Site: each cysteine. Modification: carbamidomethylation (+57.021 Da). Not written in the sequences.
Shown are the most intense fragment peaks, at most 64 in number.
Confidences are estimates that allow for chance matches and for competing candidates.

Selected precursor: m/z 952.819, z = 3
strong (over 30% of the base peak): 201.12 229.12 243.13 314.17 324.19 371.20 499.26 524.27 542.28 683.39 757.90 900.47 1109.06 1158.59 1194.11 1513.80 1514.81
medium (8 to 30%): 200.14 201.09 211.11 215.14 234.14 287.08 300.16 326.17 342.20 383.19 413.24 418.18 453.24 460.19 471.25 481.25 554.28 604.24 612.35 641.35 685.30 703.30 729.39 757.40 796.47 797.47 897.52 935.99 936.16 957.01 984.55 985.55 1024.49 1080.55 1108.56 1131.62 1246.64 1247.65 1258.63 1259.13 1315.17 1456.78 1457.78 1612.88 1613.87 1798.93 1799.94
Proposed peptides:
* EVLEAVGSCLGEVGPIDFSTIAIQHSK (99%)
Modified residues: only the fixed ones; Molecular formula: C125H202N32O42S; Calculated mass: 2855.4375 Da; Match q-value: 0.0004; Protein: Serine-protein kinase ATM (ATM, Q13315); Residues: 1666-1692; Measured neutral mass: 2855.435 Da; Order taken from the database: E1-V2, G7-L10, G11-E12, P15-I16, S26-K27
Annotated peaks:
int(EA)	201.09
a2	201.12
b2-H2O	211.11
int(TI)	215.14
b2	229.12
y2	234.14
int(LE)	243.13
int(EAV)	300.16
int(LEA)	314.17
b3-H2O	324.19
int(PID)	326.17
b3	342.20
y3	371.20
int(EVGP)	383.19
int(VLEA)	413.24
int(GSCL)	418.18
b4-H2O	453.24
int(CLGE)	460.19
b4	471.25
y4-H2O	481.25
y4	499.26
b5-H2O	524.27
b5	542.28
y5	612.35
b6	641.35
y6	683.39
y14^2	757.40
y7	796.47
y7+i	797.47
y8	897.52
y9	984.55
y21^2	1108.56
y10	1131.62
y11	1246.64
y11+i	1247.65
y13	1456.78
y13+i	1457.78
y14	1513.80
y14+i	1514.81
y15	1612.88
y15+i	1613.87
y17	1798.93
y17+i	1799.94

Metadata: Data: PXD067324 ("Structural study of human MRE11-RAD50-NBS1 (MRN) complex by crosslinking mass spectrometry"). The sample was obtained from Homo sapiens. MRN (Expi293F) with 80 bp dsDNA, ATP and ATM crosslinked with BS3, SDS-PAGE, in-gel trypsin digestion, C18 StageTips; EASY-nLC 1200 55 cm C18 column, Orbitrap Exploris 480 DDA top10, stepped HCD; xiSEARCH crosslink search. Conditions of this sample: material: purified recombinant MRN complex with ATM and DNA; strain: Expi293F (expression host); treatment: BS3 crosslinking with 80 bp dsDNA, ATP and ATM; extract: in-gel trypsin digest. The enzyme used for digestion was trypsin. Run on Orbitrap Exploris 480. Processing: isotope clusters collapsed and converted to charge 1; other peaks left as measured.